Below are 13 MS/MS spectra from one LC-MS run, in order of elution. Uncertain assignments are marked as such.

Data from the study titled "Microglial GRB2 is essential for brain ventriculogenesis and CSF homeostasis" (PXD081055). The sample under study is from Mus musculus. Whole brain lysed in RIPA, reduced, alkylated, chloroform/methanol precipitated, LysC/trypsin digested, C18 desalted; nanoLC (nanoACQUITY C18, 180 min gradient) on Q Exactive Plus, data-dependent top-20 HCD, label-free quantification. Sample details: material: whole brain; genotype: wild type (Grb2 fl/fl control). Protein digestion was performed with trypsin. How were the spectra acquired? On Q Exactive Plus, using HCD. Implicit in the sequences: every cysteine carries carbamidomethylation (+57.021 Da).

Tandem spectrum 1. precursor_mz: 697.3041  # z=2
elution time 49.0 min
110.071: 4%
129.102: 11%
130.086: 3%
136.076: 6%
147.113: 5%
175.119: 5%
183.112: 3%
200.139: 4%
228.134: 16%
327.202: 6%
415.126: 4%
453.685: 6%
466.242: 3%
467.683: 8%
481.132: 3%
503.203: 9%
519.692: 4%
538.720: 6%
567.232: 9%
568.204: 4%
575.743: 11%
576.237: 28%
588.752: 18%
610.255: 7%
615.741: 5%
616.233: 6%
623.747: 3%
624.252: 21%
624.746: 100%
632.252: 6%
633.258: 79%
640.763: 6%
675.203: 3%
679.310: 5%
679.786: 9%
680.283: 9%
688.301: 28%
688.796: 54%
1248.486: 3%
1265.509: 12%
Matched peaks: 147.11 [y1] | 640.76 [y11++] | 228.13 [b2] | 327.20 [b3] | 129.10 [y1-H2O] | 130.09 [y1-NH3] | 632.25 [y11-NH3++] | 200.14 [a2] | 688.30 [prec-H2O++] | 688.80 [prec-NH3++] | 136.08 [imm. Y]
Proposed sequence: INVYYNEAAGNK with a calcium ion in place of two protons (+37.947 Da) (unlocalised)
Certainty: uncertain, 40%
Alternative assignments: another sequence or form [uncertain, 60%]

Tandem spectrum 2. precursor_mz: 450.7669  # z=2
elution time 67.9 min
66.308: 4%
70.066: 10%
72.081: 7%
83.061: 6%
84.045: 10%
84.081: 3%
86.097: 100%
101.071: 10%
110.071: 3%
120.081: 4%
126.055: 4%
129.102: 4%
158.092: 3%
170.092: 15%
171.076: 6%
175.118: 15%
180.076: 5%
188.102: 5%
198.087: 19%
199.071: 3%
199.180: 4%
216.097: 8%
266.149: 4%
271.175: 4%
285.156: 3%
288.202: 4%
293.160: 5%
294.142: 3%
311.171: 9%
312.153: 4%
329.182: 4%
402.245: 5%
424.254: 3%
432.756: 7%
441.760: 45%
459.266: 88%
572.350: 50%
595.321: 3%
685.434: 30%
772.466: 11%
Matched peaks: 175.12 [y1] | 288.20 [y2] | 402.25 [y3] | 459.27 [y4] | 572.35 [y5] | 685.43 [y6] | 772.47 [y7] | 216.10 [b2] | 329.18 [b3] | 158.09 [y1-NH3] | 271.18 [y2-NH3] | 198.09 [b2-H2O] | 199.07 [b2-NH3] | 311.17 [b3-H2O] | 312.15 [b3-NH3] | 424.25 [b4-H2O] | 595.32 [b6-H2O] | 101.07 [a1] | 188.10 [a2] | 441.76 [prec-H2O++] | 285.16 [internal LGN] | 84.05 [imm. Q-NH3] | 86.10 [imm. L/I]
Proposed sequence: QSLLGNIR
Certainty: secure, 99%
Mods: none; Mass error: +0.4 ppm

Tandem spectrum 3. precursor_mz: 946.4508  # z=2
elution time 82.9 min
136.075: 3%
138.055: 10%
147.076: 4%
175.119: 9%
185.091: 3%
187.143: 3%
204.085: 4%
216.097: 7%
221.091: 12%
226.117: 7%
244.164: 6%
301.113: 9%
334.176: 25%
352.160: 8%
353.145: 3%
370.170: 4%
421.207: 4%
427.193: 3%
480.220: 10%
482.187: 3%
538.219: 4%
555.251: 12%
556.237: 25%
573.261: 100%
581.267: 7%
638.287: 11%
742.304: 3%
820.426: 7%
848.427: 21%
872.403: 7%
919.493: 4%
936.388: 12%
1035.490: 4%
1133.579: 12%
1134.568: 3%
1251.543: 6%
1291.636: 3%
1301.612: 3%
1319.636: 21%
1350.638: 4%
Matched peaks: 147.08 [y1] | 573.26 [y6] | 352.16 [b3] | 480.22 [b4] | 581.27 [b5] | 638.29 [b6] | 848.43 [b8] | 1133.58 [b10] | 1319.64 [b12] | 301.11 [y3-NH3] | 555.25 [y6-H2O] | 556.24 [y6-NH3] | 742.30 [y8-NH3] | 1301.61 [b12-H2O] | 820.43 [a8] | 1291.64 [a12] | 216.10 [internal TN] | 370.17 [internal PGTN] | 427.19 [internal PGTNG]
Proposed sequence: VDHQTGPIVWGEPGTNGQ
Certainty: probable, 90%
Mods: none; Mass error: +0.5 ppm

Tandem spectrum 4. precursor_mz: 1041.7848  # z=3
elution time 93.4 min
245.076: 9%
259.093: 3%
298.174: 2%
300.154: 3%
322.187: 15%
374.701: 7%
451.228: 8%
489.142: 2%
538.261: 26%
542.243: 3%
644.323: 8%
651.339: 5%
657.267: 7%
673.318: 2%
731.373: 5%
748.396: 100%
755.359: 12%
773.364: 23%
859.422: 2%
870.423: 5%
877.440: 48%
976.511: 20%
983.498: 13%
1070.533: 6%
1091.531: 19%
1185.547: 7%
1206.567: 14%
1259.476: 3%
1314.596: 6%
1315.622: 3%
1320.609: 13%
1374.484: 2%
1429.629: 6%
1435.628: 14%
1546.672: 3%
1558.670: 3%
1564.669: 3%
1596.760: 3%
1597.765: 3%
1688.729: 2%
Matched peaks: 322.19 [y2] | 451.23 [y3] | 538.26 [y4] | 651.34 [y5] | 748.40 [y6] | 374.70 [y6++] | 877.44 [y7] | 976.51 [y8] | 1091.53 [y9] | 1206.57 [y10] | 1320.61 [y11] | 1435.63 [y12] | 1564.67 [y13] | 300.15 [b3] | 644.32 [b6] | 773.36 [b7] | 870.42 [b8] | 983.50 [b9] | 1070.53 [b10] | 1185.55 [b11] | 1314.60 [b12] | 1429.63 [b13] | 1558.67 [b14] | 731.37 [y6-NH3] | 859.42 [y7-H2O] | 1546.67 [y13-H2O] | 755.36 [b7-H2O] | 245.08 [internal DE] | 259.09 [internal EE] | 298.17 [internal PLS] | 489.14 [internal DEDE] | 542.24 [internal PLSDE] | 657.27 [internal PLSDED]
Proposed sequence: LGEESKEPLSDEDEEDNDDVEPISEFR selected as M+1
Certainty: probable, 90%
Mods: none

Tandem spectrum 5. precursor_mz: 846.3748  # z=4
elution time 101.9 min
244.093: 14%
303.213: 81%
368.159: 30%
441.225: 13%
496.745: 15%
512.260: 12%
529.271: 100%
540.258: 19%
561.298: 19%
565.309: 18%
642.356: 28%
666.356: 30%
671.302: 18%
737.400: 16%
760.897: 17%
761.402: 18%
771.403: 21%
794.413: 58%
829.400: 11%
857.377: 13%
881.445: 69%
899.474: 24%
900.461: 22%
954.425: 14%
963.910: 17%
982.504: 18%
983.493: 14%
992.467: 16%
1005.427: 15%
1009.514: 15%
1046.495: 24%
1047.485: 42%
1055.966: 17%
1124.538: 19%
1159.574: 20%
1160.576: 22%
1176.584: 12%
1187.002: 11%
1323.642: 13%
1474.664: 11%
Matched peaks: 303.21 [y2] | 565.31 [y4] | 666.36 [y5] | 737.40 [y6] | 794.41 [y7] | 881.45 [y8] | 441.23 [y8++] | 1009.51 [y9] | 1124.54 [y10] | 954.43 [y17++] | 540.26 [b5] | 671.30 [b6] | 857.38 [b7] | 1474.66 [b12] | 963.91 [b16++] | 1187.00 [b20++] | 992.47 [y9-NH3] | 496.75 [y9-NH3++] | 1005.43 [b17-H2O++] | 1055.97 [b18-H2O++] | 244.09 [internal DQ]
Proposed sequence: MTVAHMWFDNQIHEADTTEDQSGATFDKR selected as M+1
Certainty: probable, 85%
Alternative assignments: another sequence or form [outside chance, 15%]
Mods: none

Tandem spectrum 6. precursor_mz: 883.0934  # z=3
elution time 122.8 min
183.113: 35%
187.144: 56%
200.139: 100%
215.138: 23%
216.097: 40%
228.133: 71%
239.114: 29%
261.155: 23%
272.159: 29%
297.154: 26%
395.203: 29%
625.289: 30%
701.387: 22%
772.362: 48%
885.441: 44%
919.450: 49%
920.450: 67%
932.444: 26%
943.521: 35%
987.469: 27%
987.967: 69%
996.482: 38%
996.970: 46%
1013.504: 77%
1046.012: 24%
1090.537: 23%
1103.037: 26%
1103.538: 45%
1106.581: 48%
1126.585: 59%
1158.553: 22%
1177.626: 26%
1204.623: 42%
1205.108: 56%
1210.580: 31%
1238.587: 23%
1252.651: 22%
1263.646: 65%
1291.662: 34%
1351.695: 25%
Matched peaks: 395.20 [y3] | 625.29 [y5] | 772.36 [y6] | 885.44 [y7] | 1013.50 [y8] | 1126.59 [y9] | 1263.65 [y10] | 932.44 [y15++] | 996.48 [y16++] | 1046.01 [y17++] | 1103.04 [y18++] | 1210.58 [y20++] | 228.13 [b2] | 987.47 [y16-H2O++] | 987.97 [y16-NH3++] | 1158.55 [y19-NH3++] | 297.15 [b3-H2O] | 200.14 [a2] | 216.10 [internal SQ] | 1103.54 [y18++ isotope]
Proposed sequence: NLSQNVQEDDLQHLQLFTEYGR
Certainty: secure, 99%
Mods: none; Mass error: -3.4 ppm

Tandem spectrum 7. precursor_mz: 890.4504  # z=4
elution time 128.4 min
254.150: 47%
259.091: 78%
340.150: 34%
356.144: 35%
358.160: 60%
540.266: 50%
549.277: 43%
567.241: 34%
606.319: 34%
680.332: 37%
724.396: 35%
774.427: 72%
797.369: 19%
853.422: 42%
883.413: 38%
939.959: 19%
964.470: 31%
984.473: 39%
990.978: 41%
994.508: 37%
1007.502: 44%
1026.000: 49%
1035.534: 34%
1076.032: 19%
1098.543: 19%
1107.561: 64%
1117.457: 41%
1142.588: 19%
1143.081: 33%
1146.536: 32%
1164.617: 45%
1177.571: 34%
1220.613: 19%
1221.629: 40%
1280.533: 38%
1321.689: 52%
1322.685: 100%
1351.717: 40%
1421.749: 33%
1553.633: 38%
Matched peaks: 567.24 [y5] | 680.33 [y6] | 964.47 [y9] | 883.41 [y17++] | 939.96 [y18++] | 1026.00 [y20++] | 549.28 [b10++] | 724.40 [b7-H2O] | 540.27 [b10-H2O++] | 356.14 [internal PEE]
Proposed sequence: QSKPVTTPEEIAQVATISAN(deam)GDKDIGNIISDAM(ox)K
Certainty: uncertain, 55%
Alternative assignments: another sequence or form [uncertain, 45%]

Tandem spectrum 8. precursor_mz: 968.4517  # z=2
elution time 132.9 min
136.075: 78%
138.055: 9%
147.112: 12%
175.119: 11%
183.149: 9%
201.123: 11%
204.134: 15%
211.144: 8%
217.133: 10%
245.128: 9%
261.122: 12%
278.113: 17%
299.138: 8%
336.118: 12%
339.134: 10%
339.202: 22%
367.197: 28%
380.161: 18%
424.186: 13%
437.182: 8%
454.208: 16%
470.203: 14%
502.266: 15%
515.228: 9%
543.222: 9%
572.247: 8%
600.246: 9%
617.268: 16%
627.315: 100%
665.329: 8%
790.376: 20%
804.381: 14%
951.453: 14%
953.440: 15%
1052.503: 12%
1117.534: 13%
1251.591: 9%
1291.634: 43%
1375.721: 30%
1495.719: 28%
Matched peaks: 147.11 [y1] | 204.13 [y2] | 367.20 [y3] | 627.32 [y5] | 790.38 [y6] | 953.44 [y7] | 1291.63 [y10] | 1495.72 [y12] | 278.11 [b3] | 183.15 [internal PL-CO] | 211.14 [internal PL] | 217.13 [internal FP-CO] | 245.13 [internal FP] | 261.12 [internal YP] | 339.20 [internal PLQ] | 424.19 [internal YYP] | 502.27 [internal PLQY] | 665.33 [internal PLQYY] | 136.08 [imm. Y]
Proposed sequence: GGYYGFPLQYYPYYGK
Certainty: secure, 99%
Mods: none; Mass error: +0.5 ppm

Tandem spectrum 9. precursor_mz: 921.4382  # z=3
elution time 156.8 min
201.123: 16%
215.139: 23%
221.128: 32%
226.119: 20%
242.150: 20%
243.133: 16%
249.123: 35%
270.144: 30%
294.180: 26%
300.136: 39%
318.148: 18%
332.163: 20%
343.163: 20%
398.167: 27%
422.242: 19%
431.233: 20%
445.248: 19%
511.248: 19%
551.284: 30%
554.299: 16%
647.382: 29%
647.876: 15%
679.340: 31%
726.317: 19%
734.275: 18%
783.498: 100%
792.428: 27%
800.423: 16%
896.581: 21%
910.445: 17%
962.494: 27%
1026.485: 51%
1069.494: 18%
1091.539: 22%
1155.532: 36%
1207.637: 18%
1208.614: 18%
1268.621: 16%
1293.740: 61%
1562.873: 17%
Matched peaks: 294.18 [y2] | 422.24 [y3] | 551.28 [y4] | 679.34 [y5] | 792.43 [y6] | 1026.49 [y8] | 1155.53 [y9] | 1268.62 [y10] | 318.15 [b3] | 431.23 [b4] | 962.49 [y8-CH4SO] | 1091.54 [y9-CH4SO] | 300.14 [b3-H2O] | 332.16 [internal SMI] | 445.25 [internal SMIL]
Proposed sequence: VSMILQSPAFCEELESM(ox)IQEQFK selected as M+2
Certainty: probable, 90%
Mods: oxidation on M17

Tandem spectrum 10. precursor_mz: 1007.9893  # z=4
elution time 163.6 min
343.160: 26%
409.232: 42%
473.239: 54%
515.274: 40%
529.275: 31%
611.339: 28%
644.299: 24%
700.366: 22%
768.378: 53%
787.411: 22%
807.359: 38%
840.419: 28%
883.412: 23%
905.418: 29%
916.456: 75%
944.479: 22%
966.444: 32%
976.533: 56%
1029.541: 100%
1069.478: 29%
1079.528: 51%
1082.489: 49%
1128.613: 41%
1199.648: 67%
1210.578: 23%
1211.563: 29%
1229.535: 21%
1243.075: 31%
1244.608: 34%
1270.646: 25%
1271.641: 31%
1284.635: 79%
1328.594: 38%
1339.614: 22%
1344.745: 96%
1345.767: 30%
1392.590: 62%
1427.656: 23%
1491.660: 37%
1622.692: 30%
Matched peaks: 529.28 [y5] | 644.30 [y6] | 807.36 [y7] | 1082.49 [y9] | 1229.54 [y10] | 1392.59 [y11] | 1491.66 [y12] | 1622.69 [y13] | 1243.08 [y20++] | 787.41 [b8] | 916.46 [b9] | 1029.54 [b10] | 515.27 [b10++] | 1128.61 [b11] | 1199.65 [b12] | 1328.59 [y11-CH4SO] | 1427.66 [y12-CH4SO] | 343.16 [internal IND] | 473.24 [internal DPFI] | 700.37 [internal PFIDLN]
Proposed sequence: AAICSGKVEIVAINDPFIDLNYMVYM(ox)FQYDSTHGK selected as M+3
Certainty: probable, 85%
Alternative assignments: another sequence or form [outside chance, 15%]
Mods: oxidation on M26

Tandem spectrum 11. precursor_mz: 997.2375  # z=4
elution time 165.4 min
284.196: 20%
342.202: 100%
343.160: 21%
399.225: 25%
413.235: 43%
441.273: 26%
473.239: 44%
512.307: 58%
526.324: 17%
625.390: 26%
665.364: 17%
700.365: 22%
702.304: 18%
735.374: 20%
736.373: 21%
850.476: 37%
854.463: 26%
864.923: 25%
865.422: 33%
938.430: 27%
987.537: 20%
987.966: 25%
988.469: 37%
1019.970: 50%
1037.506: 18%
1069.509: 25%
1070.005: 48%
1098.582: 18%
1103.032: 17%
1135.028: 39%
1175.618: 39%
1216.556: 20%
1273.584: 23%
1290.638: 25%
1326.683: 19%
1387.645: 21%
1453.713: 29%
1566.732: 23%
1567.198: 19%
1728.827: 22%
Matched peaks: 665.36 [y6] | 850.48 [y8] | 987.54 [y9] | 1175.62 [y11] | 1290.64 [y12] | 1453.71 [y13] | 1728.83 [y15] | 864.92 [y15++] | 938.43 [y16++] | 1019.97 [y17++] | 1069.51 [y18++] | 1135.03 [y19++] | 1216.56 [y20++] | 1273.58 [y21++] | 1387.65 [y23++] | 342.20 [b3] | 441.27 [b4] | 512.31 [b5] | 625.39 [b6] | 854.46 [b8] | 1098.58 [b10] | 1326.68 [b12] | 987.97 [y17-CH4SO++] | 1037.51 [y18-CH4SO++] | 1103.03 [y19-CH4SO++] | 284.20 [internal IVA] | 343.16 [internal IND] | 473.24 [internal DPFI] | 700.37 [internal PFIDLN] | 865.42 [y15++ isotope] | 988.47 [y17-CH4SO++ isotope] | 1070.01 [y18++ isotope]
Proposed sequence: VEIVAINDPFIDLNYMVYM(ox)FQYDSTHGKFNGTVK selected as M+1
Certainty: secure, 98%
Mods: oxidation on M19

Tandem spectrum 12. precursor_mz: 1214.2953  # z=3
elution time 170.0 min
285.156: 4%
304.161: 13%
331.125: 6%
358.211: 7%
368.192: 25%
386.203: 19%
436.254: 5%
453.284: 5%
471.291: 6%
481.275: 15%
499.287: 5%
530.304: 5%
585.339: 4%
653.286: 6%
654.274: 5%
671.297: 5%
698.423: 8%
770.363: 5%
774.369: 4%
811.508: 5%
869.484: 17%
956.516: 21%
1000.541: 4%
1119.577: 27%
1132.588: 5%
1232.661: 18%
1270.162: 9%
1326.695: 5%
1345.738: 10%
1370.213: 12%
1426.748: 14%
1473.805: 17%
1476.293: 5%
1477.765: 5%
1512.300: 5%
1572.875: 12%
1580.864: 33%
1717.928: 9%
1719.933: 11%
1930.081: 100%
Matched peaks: 304.16 [y2] | 774.37 [y6] | 1000.54 [y8] | 1580.86 [y13] | 1717.93 [y14] | 1132.59 [y19++] | 1270.16 [y21++] | 1326.70 [y22++] | 1370.21 [y23++] | 1426.75 [y24++] | 1476.29 [y25++] | 671.30 [b7-H2O] | 770.36 [b8-H2O] | 331.13 [internal TND]
Proposed sequence: SITNDSAVLSLFQSINTMHPQLLELLNQLDER selected as M+1
Certainty: probable, 90%
Mods: none

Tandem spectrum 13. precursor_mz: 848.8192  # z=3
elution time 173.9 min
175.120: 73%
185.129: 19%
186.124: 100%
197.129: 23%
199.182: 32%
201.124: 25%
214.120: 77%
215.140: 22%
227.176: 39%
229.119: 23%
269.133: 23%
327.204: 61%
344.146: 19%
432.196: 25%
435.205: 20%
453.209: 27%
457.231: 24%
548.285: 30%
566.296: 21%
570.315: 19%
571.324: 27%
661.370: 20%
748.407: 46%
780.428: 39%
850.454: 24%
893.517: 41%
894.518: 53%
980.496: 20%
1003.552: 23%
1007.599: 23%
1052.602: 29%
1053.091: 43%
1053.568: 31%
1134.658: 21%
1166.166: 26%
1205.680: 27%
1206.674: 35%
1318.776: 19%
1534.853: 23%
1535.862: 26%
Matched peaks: 1318.78 [y12] | 1534.85 [y14] | 1052.60 [y19++] | 214.12 [b2] | 327.20 [b3] | 215.14 [y4-NH3++] | 1206.67 [y22-NH3++] | 186.12 [a2] | 344.15 [internal VED] | 457.23 [internal IVED] | 1535.86 [y14 isotope]
Proposed sequence: NVLIVEDIIDTGKTMQTLLSLVK selected as M+1
Certainty: uncertain, 40%
Alternative assignments: NVLIVEDIIDTGKTMQ(deam)TLLSLVK [outside chance, 20%]; another sequence or form [uncertain, 40%]
Either deamidation, or the instrument picked a heavier isotope.